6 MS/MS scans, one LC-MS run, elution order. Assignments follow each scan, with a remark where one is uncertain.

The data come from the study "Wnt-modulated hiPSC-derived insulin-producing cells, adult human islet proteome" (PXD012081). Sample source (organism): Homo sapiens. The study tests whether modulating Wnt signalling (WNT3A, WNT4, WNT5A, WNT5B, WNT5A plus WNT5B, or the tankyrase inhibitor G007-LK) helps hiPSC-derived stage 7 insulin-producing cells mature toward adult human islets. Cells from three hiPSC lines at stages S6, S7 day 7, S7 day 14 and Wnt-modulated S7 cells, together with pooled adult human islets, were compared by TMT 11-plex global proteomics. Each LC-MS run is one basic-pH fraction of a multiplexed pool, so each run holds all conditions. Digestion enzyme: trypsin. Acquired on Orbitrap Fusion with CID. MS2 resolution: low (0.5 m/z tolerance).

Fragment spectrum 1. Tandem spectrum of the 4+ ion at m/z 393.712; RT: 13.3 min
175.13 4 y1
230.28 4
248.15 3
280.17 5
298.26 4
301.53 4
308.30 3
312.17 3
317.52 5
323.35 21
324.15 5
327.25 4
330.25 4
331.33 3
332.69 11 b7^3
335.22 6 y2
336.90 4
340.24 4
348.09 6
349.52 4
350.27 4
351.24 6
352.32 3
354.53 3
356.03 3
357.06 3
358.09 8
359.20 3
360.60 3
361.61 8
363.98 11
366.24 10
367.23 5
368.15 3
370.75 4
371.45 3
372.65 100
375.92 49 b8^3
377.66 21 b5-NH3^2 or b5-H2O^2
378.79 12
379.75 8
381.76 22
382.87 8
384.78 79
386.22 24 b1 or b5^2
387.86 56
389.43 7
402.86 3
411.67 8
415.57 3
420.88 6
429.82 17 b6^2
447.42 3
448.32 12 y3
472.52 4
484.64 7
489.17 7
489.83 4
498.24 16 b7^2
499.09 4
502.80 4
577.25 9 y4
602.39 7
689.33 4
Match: (tmt)-RNTGLSHELC(cam)R (prob. 40%)

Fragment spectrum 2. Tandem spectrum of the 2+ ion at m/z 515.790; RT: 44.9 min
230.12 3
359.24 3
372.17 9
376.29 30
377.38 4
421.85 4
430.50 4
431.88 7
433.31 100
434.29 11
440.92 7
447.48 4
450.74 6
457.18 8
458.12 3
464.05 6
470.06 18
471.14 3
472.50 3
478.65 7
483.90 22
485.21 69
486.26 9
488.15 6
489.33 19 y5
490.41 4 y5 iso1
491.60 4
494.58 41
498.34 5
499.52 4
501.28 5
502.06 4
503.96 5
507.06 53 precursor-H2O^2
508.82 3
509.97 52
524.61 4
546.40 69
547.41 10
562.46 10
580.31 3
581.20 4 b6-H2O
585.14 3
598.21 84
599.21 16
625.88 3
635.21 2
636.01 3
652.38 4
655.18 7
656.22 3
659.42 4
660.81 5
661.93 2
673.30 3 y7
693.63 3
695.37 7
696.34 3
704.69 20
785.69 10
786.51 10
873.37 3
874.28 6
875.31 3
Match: (ac)-MALLAGGLSR (prob. 30%) or (tmt)-EEAPSLR (prob. 5%)
The evidence is split between these peptides.

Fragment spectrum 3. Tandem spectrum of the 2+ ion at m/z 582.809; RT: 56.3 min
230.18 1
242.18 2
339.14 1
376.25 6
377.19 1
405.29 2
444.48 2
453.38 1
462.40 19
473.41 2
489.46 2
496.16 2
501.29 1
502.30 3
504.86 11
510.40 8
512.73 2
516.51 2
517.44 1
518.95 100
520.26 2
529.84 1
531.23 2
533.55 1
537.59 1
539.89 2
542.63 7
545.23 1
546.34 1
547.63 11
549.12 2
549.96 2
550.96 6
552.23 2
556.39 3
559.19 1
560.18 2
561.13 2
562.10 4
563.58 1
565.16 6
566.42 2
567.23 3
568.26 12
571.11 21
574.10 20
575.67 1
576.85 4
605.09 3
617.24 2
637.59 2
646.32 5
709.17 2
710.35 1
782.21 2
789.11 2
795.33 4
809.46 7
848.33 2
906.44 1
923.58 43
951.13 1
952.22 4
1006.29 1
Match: not identified

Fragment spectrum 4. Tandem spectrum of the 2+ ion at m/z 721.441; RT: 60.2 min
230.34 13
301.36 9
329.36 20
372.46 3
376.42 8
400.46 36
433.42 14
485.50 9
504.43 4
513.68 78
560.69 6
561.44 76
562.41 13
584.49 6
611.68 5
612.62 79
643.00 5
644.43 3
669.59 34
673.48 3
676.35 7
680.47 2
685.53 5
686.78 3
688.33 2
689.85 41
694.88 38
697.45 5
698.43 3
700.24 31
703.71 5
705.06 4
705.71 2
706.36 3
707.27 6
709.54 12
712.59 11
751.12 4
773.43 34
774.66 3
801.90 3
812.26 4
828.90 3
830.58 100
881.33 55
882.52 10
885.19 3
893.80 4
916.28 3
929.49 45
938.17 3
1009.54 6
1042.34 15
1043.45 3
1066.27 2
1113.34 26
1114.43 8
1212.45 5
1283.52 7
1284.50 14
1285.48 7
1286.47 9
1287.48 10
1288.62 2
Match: no confident match

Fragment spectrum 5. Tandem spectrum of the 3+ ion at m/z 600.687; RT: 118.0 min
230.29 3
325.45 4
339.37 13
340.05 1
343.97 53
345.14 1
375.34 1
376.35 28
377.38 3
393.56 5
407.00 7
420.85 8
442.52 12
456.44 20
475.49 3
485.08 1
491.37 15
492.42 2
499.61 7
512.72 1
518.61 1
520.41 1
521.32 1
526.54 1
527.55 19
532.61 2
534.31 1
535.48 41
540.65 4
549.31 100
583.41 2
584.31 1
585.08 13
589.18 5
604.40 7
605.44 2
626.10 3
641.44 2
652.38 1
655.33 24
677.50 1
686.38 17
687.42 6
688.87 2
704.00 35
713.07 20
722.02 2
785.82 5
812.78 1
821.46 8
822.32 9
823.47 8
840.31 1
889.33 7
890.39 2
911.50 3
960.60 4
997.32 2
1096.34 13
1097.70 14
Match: no peptide assigned

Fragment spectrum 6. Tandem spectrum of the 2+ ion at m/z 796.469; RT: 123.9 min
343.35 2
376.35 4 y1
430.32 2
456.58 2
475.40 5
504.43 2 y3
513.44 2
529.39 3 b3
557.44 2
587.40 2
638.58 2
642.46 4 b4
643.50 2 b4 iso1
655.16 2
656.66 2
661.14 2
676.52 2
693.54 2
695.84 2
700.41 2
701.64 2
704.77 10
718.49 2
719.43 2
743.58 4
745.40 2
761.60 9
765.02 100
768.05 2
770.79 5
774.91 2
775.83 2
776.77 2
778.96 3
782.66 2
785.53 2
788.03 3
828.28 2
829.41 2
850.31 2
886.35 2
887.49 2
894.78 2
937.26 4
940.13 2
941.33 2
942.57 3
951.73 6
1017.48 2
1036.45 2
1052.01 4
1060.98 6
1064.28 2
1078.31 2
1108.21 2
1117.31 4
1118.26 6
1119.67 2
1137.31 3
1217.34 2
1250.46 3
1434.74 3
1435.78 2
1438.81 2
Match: (tmt)-AEVLWLM(ox)GAK(tmt) (prob. 55%)